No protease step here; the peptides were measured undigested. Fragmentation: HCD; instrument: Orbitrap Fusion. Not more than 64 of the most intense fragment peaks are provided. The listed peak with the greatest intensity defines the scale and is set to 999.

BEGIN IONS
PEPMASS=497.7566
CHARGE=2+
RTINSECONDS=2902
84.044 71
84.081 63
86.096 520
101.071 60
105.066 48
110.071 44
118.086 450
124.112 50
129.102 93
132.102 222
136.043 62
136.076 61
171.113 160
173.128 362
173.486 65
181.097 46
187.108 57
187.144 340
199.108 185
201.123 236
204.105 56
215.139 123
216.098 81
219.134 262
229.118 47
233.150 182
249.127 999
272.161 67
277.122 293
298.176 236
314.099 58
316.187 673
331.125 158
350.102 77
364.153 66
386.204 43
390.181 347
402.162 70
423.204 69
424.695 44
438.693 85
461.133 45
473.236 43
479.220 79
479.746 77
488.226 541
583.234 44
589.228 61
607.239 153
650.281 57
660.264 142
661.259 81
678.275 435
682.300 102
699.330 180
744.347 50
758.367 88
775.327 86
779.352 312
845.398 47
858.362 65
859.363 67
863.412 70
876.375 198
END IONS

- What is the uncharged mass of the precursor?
  993.499 Da, found by subtracting 1.00728 from the m/z and multiplying the difference by 2.

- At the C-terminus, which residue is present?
  Leucine or isoleucine, L/I.

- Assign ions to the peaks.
  132.102 -> y(1), 233.150 -> y(2), 201.123 -> b(2), 272.161 -> b(3), 386.204 -> b(4), 473.236 -> b(5), 863.412 -> b(9), 215.139 -> y(2)-18, 316.187 -> y(3)-18, 744.347 -> b(8)-18, 845.398 -> b(9)-18, 173.128 -> a(2), 86.096 -> Imm-L/I

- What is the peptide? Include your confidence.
  SLANSSTTTL
Est. probability: 99%
Competing matches: -

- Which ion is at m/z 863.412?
  m/z 863.412 represents b(9), namely the first 9 residues (SLANSSTTT), charge 1+.